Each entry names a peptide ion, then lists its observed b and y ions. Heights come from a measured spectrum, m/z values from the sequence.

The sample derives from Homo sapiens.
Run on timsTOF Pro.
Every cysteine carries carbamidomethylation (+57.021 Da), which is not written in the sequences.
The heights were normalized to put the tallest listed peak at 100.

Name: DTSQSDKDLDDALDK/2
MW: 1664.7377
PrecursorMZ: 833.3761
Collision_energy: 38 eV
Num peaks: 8
262.140 81 y2
375.224 100 y3
446.261 83 y4
676.315 44 y6
877.353 48 b8
904.426 20 y8
1032.521 27 y9
1105.464 32 b10

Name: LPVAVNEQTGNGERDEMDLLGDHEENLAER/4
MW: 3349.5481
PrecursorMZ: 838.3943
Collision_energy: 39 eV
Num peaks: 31
310.213 21 b3
375.199 54 y3
381.250 50 b4
480.318 63 b5
488.283 41 y4
499.239 61 y8++
556.752 60 y9++
585.263 87 y10++
594.361 24 b6
602.326 50 y5
641.805 59 y11++
698.347 100 y12++
723.404 54 b7
731.368 49 y6
733.373 60 b14++
821.380 45 y14++
860.411 67 y7
885.902 85 y15++
920.928 86 b17++
978.442 67 b18++
997.470 10 y8
1021.466 50 y17++
1034.984 57 b19++
1085.987 35 y18++
1112.497 52 y9
1169.518 28 y10
1171.519 32 y20++
1177.550 23 b22++
1282.602 37 y11
1314.583 36 y23++
1436.126 93 y25++

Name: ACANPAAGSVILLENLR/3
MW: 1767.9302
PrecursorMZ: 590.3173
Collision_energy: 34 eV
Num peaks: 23
232.075 11 b2
288.203 9 y2
303.112 12 b3
402.246 31 y3
417.155 22 b4
514.208 8 b5
531.289 77 y4
585.245 31 b6
628.372 3 y12++
644.373 96 y5
656.282 16 b7
676.898 11 y13++
713.304 17 b8
757.457 100 y6
800.336 15 b9
870.541 48 y7
899.404 8 b10
969.609 5 y8
1012.488 3 b11
1056.641 3 y9
1113.663 4 y10
1184.700 5 y11
1255.737 1 y12

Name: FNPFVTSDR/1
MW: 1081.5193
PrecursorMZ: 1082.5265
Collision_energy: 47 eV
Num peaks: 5
377.178 27 y3
506.240 100 b4
724.362 50 y6
821.415 73 y7
908.415 18 b8

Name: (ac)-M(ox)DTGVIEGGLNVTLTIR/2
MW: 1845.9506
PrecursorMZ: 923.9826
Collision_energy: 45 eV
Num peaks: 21
288.203 33 y2
305.080 33 b2
389.251 28 y3
406.128 49 b3
463.149 50 b4
502.335 14 y4
562.218 100 b5
603.382 45 y5
675.302 49 b6
702.451 12 y6
804.344 17 b7
816.494 22 y7
861.366 5 b8
918.387 32 b9
929.578 19 y8
986.599 18 y9
1031.471 24 b10
1043.621 26 y10
1172.663 10 y11
1285.747 33 y12
1384.816 18 y13